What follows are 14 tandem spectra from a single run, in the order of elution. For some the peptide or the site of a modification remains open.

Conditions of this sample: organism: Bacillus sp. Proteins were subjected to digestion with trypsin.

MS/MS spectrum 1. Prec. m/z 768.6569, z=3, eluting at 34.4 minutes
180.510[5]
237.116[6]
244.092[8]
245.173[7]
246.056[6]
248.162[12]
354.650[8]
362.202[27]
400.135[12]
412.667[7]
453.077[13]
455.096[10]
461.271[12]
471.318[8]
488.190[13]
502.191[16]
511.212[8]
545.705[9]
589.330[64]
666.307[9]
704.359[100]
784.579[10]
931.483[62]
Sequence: unassigned

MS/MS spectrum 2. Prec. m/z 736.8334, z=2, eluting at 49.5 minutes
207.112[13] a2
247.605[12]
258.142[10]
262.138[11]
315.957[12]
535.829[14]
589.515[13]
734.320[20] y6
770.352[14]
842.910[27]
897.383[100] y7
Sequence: SFNNIYEMANNR (prob. 0.60); or none of these (prob. 0.40)

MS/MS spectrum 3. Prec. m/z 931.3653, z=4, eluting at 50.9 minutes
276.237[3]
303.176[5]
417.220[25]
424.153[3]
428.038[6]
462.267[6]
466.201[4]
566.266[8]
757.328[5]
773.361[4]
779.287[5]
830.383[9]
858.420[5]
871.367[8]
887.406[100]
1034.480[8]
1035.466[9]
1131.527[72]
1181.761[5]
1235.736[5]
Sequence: none found

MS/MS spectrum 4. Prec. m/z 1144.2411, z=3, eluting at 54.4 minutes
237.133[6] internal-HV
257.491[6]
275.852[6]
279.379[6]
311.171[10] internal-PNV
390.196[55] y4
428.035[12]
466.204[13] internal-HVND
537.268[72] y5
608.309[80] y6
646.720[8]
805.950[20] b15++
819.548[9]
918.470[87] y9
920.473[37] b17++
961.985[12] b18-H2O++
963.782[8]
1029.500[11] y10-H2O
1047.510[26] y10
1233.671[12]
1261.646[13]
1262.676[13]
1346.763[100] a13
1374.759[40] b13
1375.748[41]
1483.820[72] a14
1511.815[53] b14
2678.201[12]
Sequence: GVAFAKRIETGMIHVNDTTINDEPNVAFGGEK (prob. 0.90)
Modified residues: none
Chemical formula: C149H236N42O49S
Error: +0.8 ppm
Cleavages seen: 9 of 31
Stretches of unproven order: G1-I13, N16-D17, T18-D22, P24-V26, G29-K32

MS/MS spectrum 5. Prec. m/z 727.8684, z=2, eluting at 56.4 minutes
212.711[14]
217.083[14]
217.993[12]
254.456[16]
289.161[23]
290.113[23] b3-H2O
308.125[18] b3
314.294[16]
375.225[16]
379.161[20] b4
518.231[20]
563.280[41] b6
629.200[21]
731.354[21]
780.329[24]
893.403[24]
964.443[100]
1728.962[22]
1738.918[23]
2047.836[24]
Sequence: GSYAIALFDNDIR (prob. 0.50); or none of these (prob. 0.50)

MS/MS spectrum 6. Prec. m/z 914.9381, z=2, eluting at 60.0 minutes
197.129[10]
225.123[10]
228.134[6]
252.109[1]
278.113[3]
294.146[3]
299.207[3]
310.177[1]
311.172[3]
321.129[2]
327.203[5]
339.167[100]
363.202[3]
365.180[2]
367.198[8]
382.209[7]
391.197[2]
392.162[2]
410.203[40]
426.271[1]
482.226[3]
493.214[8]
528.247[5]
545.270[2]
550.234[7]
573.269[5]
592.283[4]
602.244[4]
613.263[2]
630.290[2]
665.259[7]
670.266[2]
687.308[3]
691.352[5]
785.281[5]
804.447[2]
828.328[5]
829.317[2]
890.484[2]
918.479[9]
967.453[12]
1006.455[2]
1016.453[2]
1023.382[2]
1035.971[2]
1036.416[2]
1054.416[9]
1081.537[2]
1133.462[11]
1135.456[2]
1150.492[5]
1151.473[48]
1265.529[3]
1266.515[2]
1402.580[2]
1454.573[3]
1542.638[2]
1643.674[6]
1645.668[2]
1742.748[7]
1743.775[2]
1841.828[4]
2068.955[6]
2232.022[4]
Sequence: unassigned

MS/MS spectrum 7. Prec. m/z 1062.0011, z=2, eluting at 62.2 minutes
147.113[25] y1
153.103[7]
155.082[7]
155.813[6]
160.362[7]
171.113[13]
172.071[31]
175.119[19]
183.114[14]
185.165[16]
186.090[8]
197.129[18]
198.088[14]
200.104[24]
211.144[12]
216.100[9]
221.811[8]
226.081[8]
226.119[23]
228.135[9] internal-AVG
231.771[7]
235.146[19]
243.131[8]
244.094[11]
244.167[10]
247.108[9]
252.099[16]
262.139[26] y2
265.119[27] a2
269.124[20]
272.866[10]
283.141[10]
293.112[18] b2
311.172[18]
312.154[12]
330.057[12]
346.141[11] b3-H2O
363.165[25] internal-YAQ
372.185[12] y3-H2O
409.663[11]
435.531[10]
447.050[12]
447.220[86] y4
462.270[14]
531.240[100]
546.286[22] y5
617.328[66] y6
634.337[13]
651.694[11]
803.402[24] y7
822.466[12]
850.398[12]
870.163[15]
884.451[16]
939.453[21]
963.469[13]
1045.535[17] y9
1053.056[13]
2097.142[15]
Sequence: EYAQSIGEEAEIWAVGQDK (prob. 0.90)
Modified residues: none
Chemical formula: C93H139N23O34
Error: +1.0 ppm
Cleavages seen: 8 of 18
Stretches of unproven order: E1-Y2, A3-A10, E11-I12, G16-Q17

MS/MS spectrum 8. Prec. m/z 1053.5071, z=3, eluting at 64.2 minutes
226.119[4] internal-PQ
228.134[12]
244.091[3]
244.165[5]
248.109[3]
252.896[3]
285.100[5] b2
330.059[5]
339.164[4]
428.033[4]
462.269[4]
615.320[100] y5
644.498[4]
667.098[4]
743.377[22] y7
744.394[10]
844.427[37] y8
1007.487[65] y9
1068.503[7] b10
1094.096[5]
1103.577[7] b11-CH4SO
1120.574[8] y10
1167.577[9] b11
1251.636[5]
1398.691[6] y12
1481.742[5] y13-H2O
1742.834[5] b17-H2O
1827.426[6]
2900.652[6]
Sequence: HM[Oxidation]LLAASQEAVSYGANTFMIYTGAPQNTR (prob. 0.90)
Modified residues: oxidation on M2
Chemical formula: C137H212N38O44S2
Error: +1.1 ppm
Cleavages seen: 9 of 28
Stretches of unproven order: H1-M2, L3-A10, S12-T17, F18-M19, G23-A24, P25-R29

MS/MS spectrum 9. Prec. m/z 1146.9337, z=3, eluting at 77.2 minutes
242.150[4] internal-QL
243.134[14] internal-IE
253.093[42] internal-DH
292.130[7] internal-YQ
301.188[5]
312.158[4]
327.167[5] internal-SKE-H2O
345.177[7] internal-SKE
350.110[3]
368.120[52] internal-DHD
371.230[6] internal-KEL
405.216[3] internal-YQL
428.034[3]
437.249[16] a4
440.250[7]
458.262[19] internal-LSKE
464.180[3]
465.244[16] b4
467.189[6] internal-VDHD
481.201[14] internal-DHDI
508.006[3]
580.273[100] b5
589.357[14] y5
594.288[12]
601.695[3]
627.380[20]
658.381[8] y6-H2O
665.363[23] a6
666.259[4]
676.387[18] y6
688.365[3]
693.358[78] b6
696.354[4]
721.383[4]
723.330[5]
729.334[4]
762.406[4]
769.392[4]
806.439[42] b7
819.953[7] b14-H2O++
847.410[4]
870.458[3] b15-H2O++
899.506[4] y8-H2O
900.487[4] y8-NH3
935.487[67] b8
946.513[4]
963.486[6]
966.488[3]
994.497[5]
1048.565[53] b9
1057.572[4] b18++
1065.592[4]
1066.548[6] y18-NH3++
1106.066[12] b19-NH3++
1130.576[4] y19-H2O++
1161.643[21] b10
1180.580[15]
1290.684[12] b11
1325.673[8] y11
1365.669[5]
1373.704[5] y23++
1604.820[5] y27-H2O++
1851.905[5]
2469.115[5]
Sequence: LVDHDIIEILETKHTVEQNMYQLSKELSI (prob. 0.90)
Modified residues: none
Chemical formula: C152H248N38O50S
Error: +1.2 ppm
Cleavages seen: 11 of 28
Stretches of unproven order: L1-H4, T12-Q18, N19-L23, K25-I29

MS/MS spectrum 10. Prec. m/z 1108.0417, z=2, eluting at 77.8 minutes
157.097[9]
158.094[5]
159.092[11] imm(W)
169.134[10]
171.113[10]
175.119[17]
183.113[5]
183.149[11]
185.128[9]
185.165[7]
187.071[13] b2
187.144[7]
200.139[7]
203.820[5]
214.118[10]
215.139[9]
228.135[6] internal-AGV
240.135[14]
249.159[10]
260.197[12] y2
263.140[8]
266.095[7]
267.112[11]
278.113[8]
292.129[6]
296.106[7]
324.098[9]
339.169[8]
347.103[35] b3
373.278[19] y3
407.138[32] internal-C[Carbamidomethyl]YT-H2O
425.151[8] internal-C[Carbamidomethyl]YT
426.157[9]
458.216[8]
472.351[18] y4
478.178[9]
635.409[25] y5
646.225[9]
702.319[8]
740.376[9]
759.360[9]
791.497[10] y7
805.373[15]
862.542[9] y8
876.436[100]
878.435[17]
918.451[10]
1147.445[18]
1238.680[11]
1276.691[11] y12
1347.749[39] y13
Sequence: GEC[Carbamidomethyl]YTAWAGDELAGVYVLLK (prob. 0.99)
Modified residues: carbamidomethylation on C3
Chemical formula: C101H151N23O31S
Error: +1.0 ppm
Cleavages seen: 10 of 19
Stretches of unproven order: G1-E2, Y4-W7, G9-L12, G14-V15, L19-K20

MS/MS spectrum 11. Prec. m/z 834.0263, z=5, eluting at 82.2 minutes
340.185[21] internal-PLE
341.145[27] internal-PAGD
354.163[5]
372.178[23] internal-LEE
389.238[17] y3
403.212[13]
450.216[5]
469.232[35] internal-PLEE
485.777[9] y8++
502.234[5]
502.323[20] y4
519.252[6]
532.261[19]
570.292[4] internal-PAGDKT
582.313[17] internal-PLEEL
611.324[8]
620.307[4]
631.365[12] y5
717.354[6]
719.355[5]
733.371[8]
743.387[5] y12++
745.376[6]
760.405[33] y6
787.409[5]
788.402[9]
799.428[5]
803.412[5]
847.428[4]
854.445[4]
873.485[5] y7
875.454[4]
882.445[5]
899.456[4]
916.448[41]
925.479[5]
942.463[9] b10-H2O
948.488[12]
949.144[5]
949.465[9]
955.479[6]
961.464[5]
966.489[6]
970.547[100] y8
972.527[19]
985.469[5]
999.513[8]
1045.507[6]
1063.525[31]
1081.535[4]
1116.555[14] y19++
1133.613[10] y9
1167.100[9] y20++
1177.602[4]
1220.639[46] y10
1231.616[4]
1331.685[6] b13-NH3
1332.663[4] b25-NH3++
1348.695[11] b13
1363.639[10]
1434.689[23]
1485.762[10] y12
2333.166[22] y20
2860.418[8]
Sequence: TAPAGDKTFAQFLEEVKTASLQAFEHQSYPLEELIEK (prob. 0.90)
Modified residues: none
Chemical formula: C189H289N45O61
Error: +1.3 ppm
Cleavages seen: 12 of 36
Stretches of unproven order: T1-L13, E14-K17, A19-E25, H26-Q27, I35-K37

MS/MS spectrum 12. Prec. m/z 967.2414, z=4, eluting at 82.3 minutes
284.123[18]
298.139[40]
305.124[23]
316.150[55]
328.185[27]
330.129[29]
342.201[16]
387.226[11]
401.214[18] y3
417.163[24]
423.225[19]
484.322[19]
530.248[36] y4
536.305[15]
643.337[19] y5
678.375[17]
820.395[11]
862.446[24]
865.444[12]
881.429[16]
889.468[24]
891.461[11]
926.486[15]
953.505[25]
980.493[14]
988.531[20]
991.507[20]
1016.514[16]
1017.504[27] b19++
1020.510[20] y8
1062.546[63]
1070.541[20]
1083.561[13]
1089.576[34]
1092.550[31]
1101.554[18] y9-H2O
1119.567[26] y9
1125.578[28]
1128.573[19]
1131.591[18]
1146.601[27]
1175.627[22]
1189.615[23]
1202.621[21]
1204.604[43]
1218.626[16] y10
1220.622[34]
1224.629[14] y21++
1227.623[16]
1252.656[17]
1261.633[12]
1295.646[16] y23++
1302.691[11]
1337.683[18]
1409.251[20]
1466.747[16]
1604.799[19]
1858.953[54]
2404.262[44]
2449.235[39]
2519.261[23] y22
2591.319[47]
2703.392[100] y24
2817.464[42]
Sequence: LETEDYDAIILAAAGLSRMGWKQDVVTEFLEPER (prob. 0.90)
Modified residues: none
Chemical formula: C172H269N43O56S
Error: +3.1 ppm
Cleavages seen: 11 of 33
Stretches of unproven order: L1-I10, A14-M19, G20-D24, T27-F29, P32-R34

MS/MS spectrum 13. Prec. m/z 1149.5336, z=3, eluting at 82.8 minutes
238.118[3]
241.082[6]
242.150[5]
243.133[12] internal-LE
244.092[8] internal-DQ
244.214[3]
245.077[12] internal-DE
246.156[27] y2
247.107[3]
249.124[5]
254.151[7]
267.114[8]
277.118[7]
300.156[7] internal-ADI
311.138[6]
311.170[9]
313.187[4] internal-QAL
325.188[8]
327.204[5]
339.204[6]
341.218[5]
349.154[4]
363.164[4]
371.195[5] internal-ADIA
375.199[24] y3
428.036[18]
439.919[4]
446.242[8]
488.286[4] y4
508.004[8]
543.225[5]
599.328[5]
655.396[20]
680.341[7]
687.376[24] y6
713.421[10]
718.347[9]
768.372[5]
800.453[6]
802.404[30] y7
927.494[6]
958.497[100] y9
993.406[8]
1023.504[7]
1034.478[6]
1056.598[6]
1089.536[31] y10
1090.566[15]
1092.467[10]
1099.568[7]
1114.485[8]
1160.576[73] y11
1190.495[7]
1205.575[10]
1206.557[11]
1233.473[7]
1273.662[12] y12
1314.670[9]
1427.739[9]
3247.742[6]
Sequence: YGFDAETC[Carbamidomethyl]AVLTSIDEQSADIAMGVDQALEAR (prob. 0.90)
Modified residues: carbamidomethylation on C8
Chemical formula: C145H228N38O55S2
Error: +3.9 ppm
Cleavages seen: 9 of 31
Stretches of unproven order: Y1-D20, G24-V25, Q27-A28, A31-R32

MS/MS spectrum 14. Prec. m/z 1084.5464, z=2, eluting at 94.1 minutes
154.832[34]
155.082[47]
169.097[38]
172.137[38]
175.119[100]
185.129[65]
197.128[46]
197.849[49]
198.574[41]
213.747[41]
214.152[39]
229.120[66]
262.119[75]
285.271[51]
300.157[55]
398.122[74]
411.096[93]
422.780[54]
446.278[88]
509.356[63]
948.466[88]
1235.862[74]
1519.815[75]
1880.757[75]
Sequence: no peptide assigned